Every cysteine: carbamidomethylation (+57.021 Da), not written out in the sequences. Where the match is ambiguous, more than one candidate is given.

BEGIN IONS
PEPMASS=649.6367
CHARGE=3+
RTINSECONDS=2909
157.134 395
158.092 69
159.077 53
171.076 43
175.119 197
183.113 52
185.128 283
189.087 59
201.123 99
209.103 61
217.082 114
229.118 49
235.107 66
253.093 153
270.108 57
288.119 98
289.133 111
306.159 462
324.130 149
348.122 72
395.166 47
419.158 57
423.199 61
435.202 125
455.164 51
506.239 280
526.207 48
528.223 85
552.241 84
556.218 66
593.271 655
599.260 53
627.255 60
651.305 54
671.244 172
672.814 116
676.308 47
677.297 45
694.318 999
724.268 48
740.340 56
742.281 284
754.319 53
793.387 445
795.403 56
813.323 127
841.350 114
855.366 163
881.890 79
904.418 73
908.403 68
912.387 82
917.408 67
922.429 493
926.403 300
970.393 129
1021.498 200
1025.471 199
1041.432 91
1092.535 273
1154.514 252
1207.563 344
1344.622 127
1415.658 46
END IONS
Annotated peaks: 175.119 y1; 306.159 y2; 435.202 y3; 506.239 y4; 593.271 y5; 694.318 y6; 793.387 y7; 922.429 y8; 1021.498 y9; 1092.535 y10; 1207.563 y11; 1344.622 y12; 672.814 y12^2; 1415.658 y13; 881.890 y16^2; 917.408 y17^2; 185.128 b2; 740.340 b7; 855.366 b8; 926.403 b9; 1025.471 b10; 1154.514 b11; 158.092 y1-17; 289.133 y2-17; 676.308 y6-18; 677.297 y6-17; 904.418 y8-18; 157.134 a2; 159.077 internal AS; 171.076 internal TS-18; 183.113 internal VT-18; 189.087 internal TS; 201.123 internal VT; 209.103 internal AH; 217.082 internal SE; 229.118 internal VE; 253.093 internal HD; 270.108 internal ASE-18; 288.119 internal ASE; 324.130 internal AHD; 348.122 internal SEM; 395.166 internal AHDA; 419.158 internal ASEM; 423.199 internal HDAV
Top hit: IASEMAHDAVEVTSAEMR (confident)
PTMs: none | Molecular formula: C79H131N23O30S2 | Error: +0.5 ppm | Bonds covered: 15 of 17 | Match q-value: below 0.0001 | From protein: Uncharacterized protein (JEQ12_019975, A0A6P3TAY9) | Position in protein: 273-290 | Precursor neutral mass: 1945.888 Da | Order taken from the database: S3-M5

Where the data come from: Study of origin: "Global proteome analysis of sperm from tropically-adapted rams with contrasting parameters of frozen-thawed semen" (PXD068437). Sample origin: Ovis aries. Recorded for this sample: strain: hair sheep. The protein sample was treated with trypsin for digestion. Recorded on Q Exactive Plus.